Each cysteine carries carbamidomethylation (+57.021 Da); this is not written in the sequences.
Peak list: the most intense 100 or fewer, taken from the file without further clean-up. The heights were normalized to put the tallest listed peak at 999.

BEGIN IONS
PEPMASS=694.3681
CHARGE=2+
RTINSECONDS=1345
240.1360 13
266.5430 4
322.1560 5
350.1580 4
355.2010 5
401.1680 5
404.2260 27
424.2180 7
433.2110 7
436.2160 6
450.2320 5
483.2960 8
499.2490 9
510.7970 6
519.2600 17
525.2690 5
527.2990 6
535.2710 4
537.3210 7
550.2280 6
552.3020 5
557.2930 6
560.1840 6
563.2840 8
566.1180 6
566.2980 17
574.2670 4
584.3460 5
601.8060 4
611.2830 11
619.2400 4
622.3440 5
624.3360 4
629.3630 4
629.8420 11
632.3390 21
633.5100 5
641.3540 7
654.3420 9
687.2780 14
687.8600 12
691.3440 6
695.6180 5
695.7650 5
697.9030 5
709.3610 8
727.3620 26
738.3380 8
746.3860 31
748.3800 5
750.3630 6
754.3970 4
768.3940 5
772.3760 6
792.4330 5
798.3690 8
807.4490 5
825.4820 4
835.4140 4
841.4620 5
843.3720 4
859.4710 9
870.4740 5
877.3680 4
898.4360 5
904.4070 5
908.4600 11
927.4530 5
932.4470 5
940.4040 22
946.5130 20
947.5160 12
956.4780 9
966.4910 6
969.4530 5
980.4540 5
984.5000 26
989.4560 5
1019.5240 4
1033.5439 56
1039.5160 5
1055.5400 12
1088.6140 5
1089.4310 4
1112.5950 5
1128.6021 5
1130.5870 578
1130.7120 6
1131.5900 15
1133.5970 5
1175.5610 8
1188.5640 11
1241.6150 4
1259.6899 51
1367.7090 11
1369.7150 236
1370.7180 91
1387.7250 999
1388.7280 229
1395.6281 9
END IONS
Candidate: EKPSSLNLDAWK [99%]
Elemental formula: C62H98N16O20; Theoretical neutral mass: 1386.7143 Da; Mass error: +5.3 ppm; Intensity explained: 71%; Bond coverage: 11 of 11; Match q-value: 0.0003; Residues whose order the peaks leave open: none
Interpreted peaks:
240.14	b2-H2O
355.20	b3
404.23	y3
424.22	b4-H2O
499.25	int(PSSLN)
519.26	y4
557.29	y10-NH3++
624.34	b6-H2O
629.84	y11++
632.34	y5
746.39	y6
841.46	y7-H2O
859.47	y7
946.51	y8
947.52	y8 M+1
966.49	b9-H2O
984.50	b9
1033.54	y9
1055.54	b10
1112.60	y10-H2O
1130.59	y10
1131.59	y10 M+1
1241.62	b11
1387.73	precursor
1388.73	precursor M+1

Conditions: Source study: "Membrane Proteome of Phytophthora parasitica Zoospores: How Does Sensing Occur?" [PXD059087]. The sample comes from Phytophthora nicotianae. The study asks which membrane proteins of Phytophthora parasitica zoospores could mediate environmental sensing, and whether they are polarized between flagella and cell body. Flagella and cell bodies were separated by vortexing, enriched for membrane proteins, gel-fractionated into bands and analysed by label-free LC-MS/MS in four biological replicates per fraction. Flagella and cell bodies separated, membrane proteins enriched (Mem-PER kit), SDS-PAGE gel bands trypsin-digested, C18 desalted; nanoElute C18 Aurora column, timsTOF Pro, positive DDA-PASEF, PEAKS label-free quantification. Experimental condition: material: zoospore flagella membrane fraction; time: zoospore stage; medium: V8 liquid medium, then 2% water agar for 7 days, zoospores released in water; extract: membrane-enriched (Mem-PER), SDS-PAGE gel band in-gel tryptic digest. For digestion, trypsin was used. Note that the instrument was timsTOF Pro.